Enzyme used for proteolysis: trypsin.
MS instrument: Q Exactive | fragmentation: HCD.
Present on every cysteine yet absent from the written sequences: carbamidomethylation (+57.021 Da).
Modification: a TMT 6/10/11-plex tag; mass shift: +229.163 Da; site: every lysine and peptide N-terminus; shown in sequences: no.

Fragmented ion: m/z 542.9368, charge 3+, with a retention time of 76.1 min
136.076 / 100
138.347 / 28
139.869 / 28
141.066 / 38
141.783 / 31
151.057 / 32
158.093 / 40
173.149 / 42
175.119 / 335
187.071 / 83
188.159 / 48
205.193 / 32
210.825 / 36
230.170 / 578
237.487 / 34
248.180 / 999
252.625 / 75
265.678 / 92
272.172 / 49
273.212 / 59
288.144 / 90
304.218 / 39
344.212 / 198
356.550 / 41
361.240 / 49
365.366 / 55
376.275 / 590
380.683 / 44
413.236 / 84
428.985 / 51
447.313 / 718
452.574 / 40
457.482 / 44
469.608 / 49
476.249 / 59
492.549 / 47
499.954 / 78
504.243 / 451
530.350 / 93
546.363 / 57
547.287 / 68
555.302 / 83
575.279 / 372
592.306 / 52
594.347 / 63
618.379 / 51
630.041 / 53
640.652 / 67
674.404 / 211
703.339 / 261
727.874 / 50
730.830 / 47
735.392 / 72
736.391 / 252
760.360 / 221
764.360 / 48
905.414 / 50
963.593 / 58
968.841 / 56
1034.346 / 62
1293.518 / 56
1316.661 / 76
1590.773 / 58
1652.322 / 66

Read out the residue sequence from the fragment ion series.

The 3+ precursor at m/z 542.9368 corresponds to a neutral mass of 1625.789 Da.

y ions in order from the C-terminus, measured from water plus a proton (19.018):
y1 376.275: +357.257 = K(+229.16)
y2 447.313: +71.038 = A
y3 594.347: +147.034 = M(+15.99)
MH+ exceeds the last y ion by 1032.45, corresponding to an open gap

b ions read from the N-terminal end; the starting point is a proton (1.007):
b1 344.212: +343.205 = N with the terminal +229.16
b2 504.243: +160.031 = C(+57.02)
b3 575.279: +71.036 = A
b4 703.339: +128.060 = Q
b5 760.360: +57.021 = G

The complement of y 594.347 lies 273.10 from b 760.360: a gap that could be C(+57.02) + L/I, or S + W

From these steps alone: NCAQG(273.10 Da)M(ox)AK.

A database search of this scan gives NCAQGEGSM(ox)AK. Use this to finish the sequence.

Gap 273.10 -> EGS (273.096)
Its calculated mass is 1625.791 Da, and the precursor gives 1625.789.

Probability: 0.99
Peak assignments: y2 = 447.313; y1 = 376.275; intact tag = 230.170; b2 = 504.243; b3 = 575.279; b4 = 703.339; b5 = 760.360; y5-64 = 674.404; b1 = 344.212; y3-64 = 530.350; a3 = 547.287; y3 = 594.347; a2 = 476.249